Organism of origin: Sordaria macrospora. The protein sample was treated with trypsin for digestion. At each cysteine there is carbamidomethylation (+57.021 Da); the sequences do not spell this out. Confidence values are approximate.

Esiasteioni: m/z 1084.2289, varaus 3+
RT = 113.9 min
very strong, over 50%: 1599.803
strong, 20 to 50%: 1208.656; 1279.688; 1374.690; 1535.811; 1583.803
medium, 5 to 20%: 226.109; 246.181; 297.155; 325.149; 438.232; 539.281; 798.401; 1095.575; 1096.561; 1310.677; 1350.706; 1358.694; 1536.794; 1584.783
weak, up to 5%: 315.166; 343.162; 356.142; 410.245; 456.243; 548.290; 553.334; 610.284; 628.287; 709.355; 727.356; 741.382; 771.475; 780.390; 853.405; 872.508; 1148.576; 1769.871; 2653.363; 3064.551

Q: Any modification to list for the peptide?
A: Yes, oxidation on M24.

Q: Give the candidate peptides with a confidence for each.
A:
1. EGGVLGDVAPTVLAAMGLPQPEEM(+15.99)TGQNLLVK (confidence 0.99)

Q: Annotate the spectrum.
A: y2 (246.181), a4 (315.166), b4-H2O (325.149), b4 (343.162), PEE internal (356.142), b5-H2O (438.232), b5 (456.243), PTVLAA internal (553.334), b7-H2O (610.284), b7 (628.287), b8-H2O (709.355), b8 (727.356), y7 (771.475), b9-H2O (780.390), b9 (798.401), y8 (872.508), b12 (1095.575), y10 (1148.576), b13 (1208.656), b14 (1279.688), b15 (1350.706), y12 (1374.690), y14-CH4SO (1535.811), y14 (1599.803), y30 (3064.551)

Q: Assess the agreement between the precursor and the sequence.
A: From the calculated m/z, 1084.2281, an error of +0.7 ppm follows.

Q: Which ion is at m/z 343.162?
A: The peak at m/z 343.162 is assigned to b4, which represents the first 4 residues (EGGV), charge 1+.